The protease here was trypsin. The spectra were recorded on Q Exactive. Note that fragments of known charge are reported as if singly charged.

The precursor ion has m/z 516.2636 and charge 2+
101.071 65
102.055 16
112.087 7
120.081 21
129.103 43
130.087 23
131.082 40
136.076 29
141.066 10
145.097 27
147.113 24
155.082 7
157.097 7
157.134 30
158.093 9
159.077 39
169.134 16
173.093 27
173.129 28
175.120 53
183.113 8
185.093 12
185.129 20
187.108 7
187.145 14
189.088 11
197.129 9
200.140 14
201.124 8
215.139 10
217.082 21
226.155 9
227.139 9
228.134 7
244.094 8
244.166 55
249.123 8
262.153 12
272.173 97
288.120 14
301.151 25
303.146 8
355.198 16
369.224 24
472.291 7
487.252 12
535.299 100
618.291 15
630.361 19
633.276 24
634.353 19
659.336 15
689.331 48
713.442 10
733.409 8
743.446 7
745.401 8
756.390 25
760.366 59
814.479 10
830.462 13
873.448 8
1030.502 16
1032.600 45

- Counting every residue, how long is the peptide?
  10 amino acid residues.

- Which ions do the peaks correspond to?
  m/z 147.113: y1 +K
m/z 244.166: y2 +P
m/z 487.252: y4 +NE
m/z 618.291: y5 +M
m/z 689.331: y6 +A
m/z 760.366: y7 +A
m/z 873.448: y8 +I
m/z 159.077: b2 +SA
m/z 129.103: y1-H2O
m/z 130.087: y1-NH3
m/z 226.155: y2-H2O
m/z 227.139: y2-NH3
m/z 355.198: y3-H2O
m/z 141.066: b2-H2O
m/z 131.082: a2
m/z 102.055: imm E

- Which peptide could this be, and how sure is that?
  SAIAAMNEPK [0.99]

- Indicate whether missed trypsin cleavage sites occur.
  None were missed.